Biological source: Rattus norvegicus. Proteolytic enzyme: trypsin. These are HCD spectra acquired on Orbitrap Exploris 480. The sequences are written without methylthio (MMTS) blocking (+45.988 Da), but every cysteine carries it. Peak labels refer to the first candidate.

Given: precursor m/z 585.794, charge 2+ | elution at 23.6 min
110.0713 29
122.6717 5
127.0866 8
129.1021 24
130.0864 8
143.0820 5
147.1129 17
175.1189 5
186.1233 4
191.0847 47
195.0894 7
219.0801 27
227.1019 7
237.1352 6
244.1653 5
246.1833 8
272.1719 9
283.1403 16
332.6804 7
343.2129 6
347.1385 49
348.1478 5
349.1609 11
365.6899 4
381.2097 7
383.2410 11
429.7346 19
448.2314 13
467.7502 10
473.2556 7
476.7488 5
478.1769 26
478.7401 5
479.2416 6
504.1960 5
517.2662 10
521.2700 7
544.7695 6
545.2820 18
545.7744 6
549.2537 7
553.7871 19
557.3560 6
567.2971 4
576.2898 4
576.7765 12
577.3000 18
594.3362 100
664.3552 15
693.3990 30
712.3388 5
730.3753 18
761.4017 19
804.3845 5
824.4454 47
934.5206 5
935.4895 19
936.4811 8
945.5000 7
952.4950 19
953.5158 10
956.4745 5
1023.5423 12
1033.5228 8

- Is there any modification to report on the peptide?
  Modified: yes (oxidation on M1).

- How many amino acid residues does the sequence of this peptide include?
  It has 10 residues.

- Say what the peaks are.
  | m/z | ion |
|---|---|
| 147.1129 | y1 |
| 246.1833 | y2 |
| 383.2410 | y3 |
| 594.3362 | y5 |
| 693.3990 | y6 |
| 824.4454 | y7 |
| 952.4950 | y8 |
| 1023.5423 | y9 |
| 219.0801 | b2 |
| 347.1385 | b3 |
| 478.1769 | b4 |
| 129.1021 | y1-H2O |
| 130.0864 | y1-NH3 |
| 283.1403 | b3-CH4SO |
| 191.0847 | a2 |
| 237.1352 | internal-HV |
| 349.1609 | internal-PNH |
| 448.2314 | internal-VPNH |
| 110.0713 | Imm-H |

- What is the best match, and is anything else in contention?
  M(ox)AQMVPNHVK
Assignment confidence: secure, 99%

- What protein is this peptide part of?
  Epoxide hydrolase 1 (Ephx1, P07687), residues 235 to 244.

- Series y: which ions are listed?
  y1, y2, y3, y5, y6, y7, y8 and y9.

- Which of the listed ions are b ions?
  b2, b3 and b4.